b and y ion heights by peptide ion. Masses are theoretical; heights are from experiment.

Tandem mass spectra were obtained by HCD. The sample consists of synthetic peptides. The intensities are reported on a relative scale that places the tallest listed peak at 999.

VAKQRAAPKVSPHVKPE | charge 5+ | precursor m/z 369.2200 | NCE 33
x: 148.060 | height: 101 | label: y1+
x: 171.113 | height: 66 | label: b2+
x: 187.108 | height: 29 | label: y3++
x: 245.113 | height: 999 | label: y2+
x: 305.171 | height: 275 | label: y5++
x: 353.698 | height: 288 | label: y6++
x: 363.224 | height: 46 | label: b7++
x: 373.208 | height: 280 | label: y3+
x: 373.217 | height: 280 | label: y10+++
x: 397.214 | height: 79 | label: y7++
x: 411.751 | height: 20 | label: b8++
x: 446.748 | height: 42 | label: y8++
x: 457.605 | height: 25 | label: b13+++
x: 472.277 | height: 146 | label: y4+
x: 472.609 | height: 15 | label: y13+++
x: 475.798 | height: 43 | label: b9++
x: 510.795 | height: 59 | label: y9++
x: 515.295 | height: 131 | label: y14+++
x: 557.993 | height: 41 | label: y15+++
x: 559.322 | height: 60 | label: y10++
x: 609.336 | height: 122 | label: y5+
x: 654.405 | height: 16 | label: b6+
x: 685.904 | height: 31 | label: b13++
x: 706.388 | height: 82 | label: y6+
x: 708.410 | height: 13 | label: y13++
x: 725.442 | height: 31 | label: b7+
x: 793.420 | height: 40 | label: y7+
x: 892.489 | height: 30 | label: y8+

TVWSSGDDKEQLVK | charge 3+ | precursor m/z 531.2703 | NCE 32
x: 147.113 | height: 270 | label: y1+
x: 201.123 | height: 368 | label: b2+
x: 246.181 | height: 165 | label: y2+
x: 359.265 | height: 44 | label: y3+
x: 372.734 | height: 12 | label: y6++
x: 430.248 | height: 131 | label: y7++
x: 487.324 | height: 74 | label: y4+
x: 487.761 | height: 43 | label: y8++
x: 516.272 | height: 109 | label: y9++
x: 559.788 | height: 373 | label: y10++
x: 603.304 | height: 656 | label: y11++
x: 616.366 | height: 95 | label: y5+
x: 696.344 | height: 999 | label: y12++
x: 744.461 | height: 72 | label: y6+
x: 745.878 | height: 13 | label: y13++
x: 974.515 | height: 15 | label: y8+
x: 1031.537 | height: 121 | label: y9+
x: 1118.569 | height: 273 | label: y10+
x: 1205.601 | height: 193 | label: y11+

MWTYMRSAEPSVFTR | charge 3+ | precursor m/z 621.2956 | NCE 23
x: 175.119 | height: 12 | label: y1+
x: 318.127 | height: 212 | label: b2+
x: 353.698 | height: 176 | label: y6++
x: 419.175 | height: 35 | label: b3+
x: 423.235 | height: 13 | label: y3+
x: 575.304 | height: 35 | label: y10++
x: 578.749 | height: 62 | label: b9++
x: 609.336 | height: 71 | label: y5+
x: 640.824 | height: 58 | label: y11++
x: 706.388 | height: 166 | label: y6+
x: 722.356 | height: 161 | label: y12++
x: 772.880 | height: 999 | label: y13++
x: 835.431 | height: 18 | label: y7+
x: 865.920 | height: 270 | label: y14++
x: 1156.491 | height: 54 | label: b9+

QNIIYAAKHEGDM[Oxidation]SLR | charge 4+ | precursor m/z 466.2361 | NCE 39
x: 175.119 | height: 999 | label: y1+
x: 243.109 | height: 294 | label: b2+
x: 288.203 | height: 355 | label: y2+
x: 356.193 | height: 257 | label: b3+
x: 375.235 | height: 688 | label: y3+
x: 465.222 | height: 49 | label: y12+++
x: 480.714 | height: 583 | label: y8++
x: 522.270 | height: 286 | label: y4+
x: 544.761 | height: 165 | label: y9++
x: 580.280 | height: 176 | label: y10++
x: 584.809 | height: 88 | label: b10++
x: 613.320 | height: 47 | label: b11++
x: 615.798 | height: 373 | label: y11++
x: 694.319 | height: 361 | label: y6+
x: 697.330 | height: 166 | label: y12++
x: 753.872 | height: 53 | label: y13++
x: 823.361 | height: 572 | label: y7+
x: 960.420 | height: 435 | label: y8+
x: 1088.515 | height: 56 | label: y9+

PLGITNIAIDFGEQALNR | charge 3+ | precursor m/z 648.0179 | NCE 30
x: 289.162 | height: 343 | label: y2+
x: 402.246 | height: 338 | label: y3+
x: 473.283 | height: 376 | label: y4+
x: 596.340 | height: 517 | label: b6+
x: 601.342 | height: 486 | label: y5+
x: 709.424 | height: 515 | label: b7+
x: 730.384 | height: 230 | label: y6+
x: 780.461 | height: 500 | label: b8+
x: 787.406 | height: 999 | label: y7+
x: 893.545 | height: 184 | label: b9+
x: 934.474 | height: 311 | label: y8+
x: 1008.572 | height: 487 | label: b10+
x: 1049.501 | height: 523 | label: y9+
x: 1162.585 | height: 259 | label: y10+

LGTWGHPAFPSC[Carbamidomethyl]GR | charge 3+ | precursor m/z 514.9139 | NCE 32
x: 171.113 | height: 176 | label: b2+
x: 175.119 | height: 41 | label: y1+
x: 232.140 | height: 22 | label: y2+
x: 272.160 | height: 31 | label: b3+
x: 288.632 | height: 240 | label: y5++
x: 362.166 | height: 63 | label: y6++
x: 392.171 | height: 53 | label: y3+
x: 446.211 | height: 136 | label: y8++
x: 479.203 | height: 144 | label: y4+
x: 514.740 | height: 90 | label: y9++
x: 543.251 | height: 93 | label: y10++
x: 576.256 | height: 727 | label: y5+
x: 636.291 | height: 147 | label: y11++
x: 652.320 | height: 23 | label: b6+
x: 656.301 | height: 12 | label: b12++
x: 686.814 | height: 116 | label: y12++
x: 715.325 | height: 358 | label: y13++
x: 723.324 | height: 231 | label: y6+
x: 794.361 | height: 128 | label: y7+
x: 820.410 | height: 15 | label: b8+
x: 891.414 | height: 999 | label: y8+
x: 967.478 | height: 17 | label: b9+
x: 1028.473 | height: 21 | label: y9+
x: 1085.495 | height: 45 | label: y10+

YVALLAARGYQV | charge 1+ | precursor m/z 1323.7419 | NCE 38
x: 246.145 | height: 26 | label: y2+
x: 263.139 | height: 553 | label: b2+
x: 334.176 | height: 999 | label: b3+
x: 447.260 | height: 311 | label: b4+
x: 560.344 | height: 97 | label: b5+
x: 622.331 | height: 50 | label: y5+
x: 631.381 | height: 54 | label: b6+
x: 693.368 | height: 37 | label: y6+
x: 702.419 | height: 29 | label: b7+
x: 764.405 | height: 54 | label: y7+
x: 858.520 | height: 121 | label: b8+
x: 990.573 | height: 22 | label: y9+
x: 1061.610 | height: 30 | label: y10+
x: 1078.604 | height: 27 | label: b10+

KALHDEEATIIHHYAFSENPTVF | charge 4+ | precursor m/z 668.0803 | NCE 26
x: 166.086 | height: 586 | label: y1+
x: 265.155 | height: 184 | label: y2+
x: 412.201 | height: 22 | label: b7++
x: 447.719 | height: 40 | label: b8++
x: 463.255 | height: 36 | label: y4+
x: 498.243 | height: 41 | label: b9++
x: 554.785 | height: 21 | label: b10++
x: 577.293 | height: 90 | label: b15+++
x: 577.298 | height: 90 | label: y5+
x: 626.316 | height: 54 | label: b16+++
x: 655.327 | height: 77 | label: b17+++
x: 679.857 | height: 30 | label: b12++
x: 698.341 | height: 311 | label: b18+++
x: 736.355 | height: 999 | label: b19+++
x: 748.386 | height: 42 | label: b13++
x: 768.706 | height: 34 | label: b20+++
x: 793.373 | height: 41 | label: y7+
x: 802.389 | height: 65 | label: b21+++
x: 829.918 | height: 38 | label: b14++
x: 865.436 | height: 107 | label: b15++
x: 938.971 | height: 116 | label: b16++
x: 982.487 | height: 30 | label: b17++
x: 1047.008 | height: 171 | label: b18++
x: 1104.029 | height: 273 | label: b19++

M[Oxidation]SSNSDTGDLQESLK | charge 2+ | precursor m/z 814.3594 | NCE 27
x: 147.113 | height: 190 | label: y1+
x: 235.075 | height: 999 | label: b2+
x: 260.197 | height: 123 | label: y2+
x: 322.107 | height: 173 | label: b3+
x: 347.229 | height: 392 | label: y3+
x: 436.150 | height: 201 | label: b4+
x: 476.271 | height: 375 | label: y4+
x: 495.759 | height: 7 | label: y9++
x: 523.182 | height: 200 | label: b5+
x: 596.788 | height: 19 | label: y11++
x: 604.330 | height: 296 | label: y5+
x: 638.209 | height: 159 | label: b6+
x: 653.810 | height: 32 | label: y12++
x: 697.326 | height: 64 | label: y13++
x: 717.414 | height: 352 | label: y6+
x: 739.256 | height: 65 | label: b7+
x: 740.842 | height: 28 | label: y14++
x: 832.441 | height: 164 | label: y7+
x: 889.463 | height: 781 | label: y8+
x: 911.305 | height: 81 | label: b9+
x: 990.510 | height: 697 | label: y9+
x: 1024.389 | height: 47 | label: b10+
x: 1105.537 | height: 613 | label: y10+
x: 1152.447 | height: 41 | label: b11+
x: 1192.569 | height: 685 | label: y11+
x: 1281.490 | height: 41 | label: b12+
x: 1306.612 | height: 497 | label: y12+
x: 1368.522 | height: 15 | label: b13+
x: 1393.644 | height: 442 | label: y13+
x: 1480.676 | height: 105 | label: y14+

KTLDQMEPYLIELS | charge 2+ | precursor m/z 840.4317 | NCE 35
x: 106.050 | height: 171 | label: y1+
x: 219.134 | height: 328 | label: y2+
x: 343.234 | height: 30 | label: b3+
x: 348.177 | height: 60 | label: y3+
x: 423.705 | height: 87 | label: b7++
x: 458.261 | height: 114 | label: b4+
x: 472.231 | height: 322 | label: b8++
x: 553.763 | height: 106 | label: b9++
x: 586.320 | height: 79 | label: b5+
x: 610.305 | height: 132 | label: b10++
x: 666.847 | height: 21 | label: b11++
x: 717.360 | height: 211 | label: b6+
x: 834.461 | height: 20 | label: y7+
x: 846.403 | height: 770 | label: b7+
x: 943.455 | height: 67 | label: b8+
x: 1106.519 | height: 999 | label: b9+
x: 1219.603 | height: 979 | label: b10+
x: 1332.687 | height: 111 | label: b11+
x: 1461.729 | height: 73 | label: b12+

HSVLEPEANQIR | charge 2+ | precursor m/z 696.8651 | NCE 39
x: 175.119 | height: 334 | label: y1+
x: 225.098 | height: 999 | label: b2+
x: 288.203 | height: 57 | label: y2+
x: 324.167 | height: 217 | label: b3+
x: 437.251 | height: 87 | label: b4+
x: 530.305 | height: 45 | label: y4+
x: 566.293 | height: 72 | label: b5+
x: 601.342 | height: 256 | label: y5+
x: 730.384 | height: 48 | label: y6+
x: 827.437 | height: 989 | label: y7+
x: 956.480 | height: 186 | label: y8+
x: 977.469 | height: 35 | label: b9+
x: 1069.564 | height: 385 | label: y9+
x: 1168.632 | height: 308 | label: y10+
x: 1255.664 | height: 344 | label: y11+

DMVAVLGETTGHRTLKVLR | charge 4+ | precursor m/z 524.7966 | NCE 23
x: 247.075 | height: 273 | label: b2+
x: 346.143 | height: 118 | label: b3+
x: 417.180 | height: 45 | label: b4+
x: 427.930 | height: 6 | label: y11+++
x: 489.951 | height: 117 | label: y13+++
x: 527.646 | height: 238 | label: y14+++
x: 540.343 | height: 5 | label: y9++
x: 560.669 | height: 227 | label: y15+++
x: 584.348 | height: 984 | label: y16+++
x: 590.867 | height: 7 | label: y10++
x: 617.371 | height: 999 | label: y17+++
x: 629.333 | height: 11 | label: b6+
x: 641.391 | height: 8 | label: y11++
x: 661.051 | height: 6 | label: y18+++
x: 705.912 | height: 12 | label: y12++
x: 734.423 | height: 78 | label: y13++
x: 790.965 | height: 66 | label: y14++
x: 840.499 | height: 16 | label: y15++
x: 876.018 | height: 5 | label: y16++

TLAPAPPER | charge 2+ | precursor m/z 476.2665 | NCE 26
x: 175.119 | height: 15 | label: y1+
x: 215.139 | height: 573 | label: b2+
x: 249.637 | height: 211 | label: y4++
x: 285.156 | height: 24 | label: y5++
x: 286.176 | height: 215 | label: b3+
x: 333.682 | height: 722 | label: y6++
x: 369.201 | height: 304 | label: y7++
x: 383.229 | height: 9 | label: b4+
x: 401.214 | height: 28 | label: y3+
x: 454.266 | height: 7 | label: b5+
x: 498.267 | height: 357 | label: y4+
x: 569.304 | height: 130 | label: y5+
x: 666.357 | height: 999 | label: y6+
x: 737.394 | height: 372 | label: y7+
x: 850.478 | height: 5 | label: y8+

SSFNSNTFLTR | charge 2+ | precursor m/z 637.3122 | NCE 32
x: 175.071 | height: 150 | label: b2+
x: 175.119 | height: 166 | label: y1+
x: 276.167 | height: 223 | label: y2+
x: 322.140 | height: 34 | label: b3+
x: 389.251 | height: 231 | label: y3+
x: 436.183 | height: 35 | label: b4+
x: 476.746 | height: 7 | label: y8++
x: 523.215 | height: 23 | label: b5+
x: 536.319 | height: 327 | label: y4+
x: 550.280 | height: 13 | label: y9++
x: 637.367 | height: 530 | label: y5+
x: 738.305 | height: 8 | label: b7+
x: 751.410 | height: 473 | label: y6+
x: 838.442 | height: 958 | label: y7+
x: 952.485 | height: 999 | label: y8+
x: 1099.553 | height: 240 | label: y9+
x: 1186.585 | height: 13 | label: y10+